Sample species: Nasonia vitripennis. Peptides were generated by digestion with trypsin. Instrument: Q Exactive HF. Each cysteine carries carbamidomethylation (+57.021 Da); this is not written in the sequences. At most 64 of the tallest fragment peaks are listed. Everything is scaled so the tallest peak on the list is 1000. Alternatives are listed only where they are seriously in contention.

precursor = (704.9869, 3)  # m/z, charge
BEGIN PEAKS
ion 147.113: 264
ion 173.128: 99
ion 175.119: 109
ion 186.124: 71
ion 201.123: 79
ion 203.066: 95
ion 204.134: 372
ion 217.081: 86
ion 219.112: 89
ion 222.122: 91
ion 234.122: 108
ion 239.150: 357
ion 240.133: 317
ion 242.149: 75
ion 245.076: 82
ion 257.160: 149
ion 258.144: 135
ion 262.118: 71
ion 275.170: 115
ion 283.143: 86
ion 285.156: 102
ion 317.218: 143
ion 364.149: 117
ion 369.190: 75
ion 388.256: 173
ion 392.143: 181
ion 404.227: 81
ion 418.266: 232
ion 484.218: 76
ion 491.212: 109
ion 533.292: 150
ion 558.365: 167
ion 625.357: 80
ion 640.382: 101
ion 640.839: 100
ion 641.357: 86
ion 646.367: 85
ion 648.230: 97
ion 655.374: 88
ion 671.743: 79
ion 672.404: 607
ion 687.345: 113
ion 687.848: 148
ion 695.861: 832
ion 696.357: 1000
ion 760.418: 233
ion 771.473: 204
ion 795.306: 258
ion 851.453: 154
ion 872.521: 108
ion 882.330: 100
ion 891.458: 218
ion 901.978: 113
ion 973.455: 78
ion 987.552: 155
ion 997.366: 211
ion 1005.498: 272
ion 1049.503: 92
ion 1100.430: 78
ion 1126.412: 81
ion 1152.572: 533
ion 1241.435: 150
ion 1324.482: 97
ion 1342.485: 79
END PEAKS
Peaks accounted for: y1 +K 147.113 | y2 +Q 275.170 | y3 +I 388.256 | y5 +GI 558.365 | y6 +N 672.404 | y7 +V 771.473 | y8 +T 872.521 | y9 +D 987.552 | b2 +SD 203.066 | b6 795.306 | b8 +SD 997.366 | b9 +E 1126.412 | b10 +D 1241.435 | b11 +T 1342.485 | b11²⁺ 671.743 | y2-NH3 258.144 | y6-NH3 655.374 | b11-H2O 1324.482 | int(NGI) 285.156 | int(EFS) 364.149
Call: SDCREFSDEDTVNGIIQK (firm, 99%)
Molecular formula: C86H137N25O35S | Calculated mass: 2111.9430 Da | Mass error: -1.9 ppm | Intensity explained: 30% | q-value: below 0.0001 | From protein: Heat shock protein 75 kDa, mitochondrial (A0A7M7Q761) | Protein positions: 264-281 | Protein's organism: Nasonia vitripennis | Order taken from the database: S1-D2, C3-F6, S7-D8, G14-I15
Another precursor seems to contribute: QKFNMNLDTLGK (2+, m/z 704.87): y2 204.134 | b2 257.160 | y3 317.218 | b3 404.227 | y4 418.266 | y5 533.292 | y7 760.418 | y8 891.458 | y9 1005.498 | y10 1152.572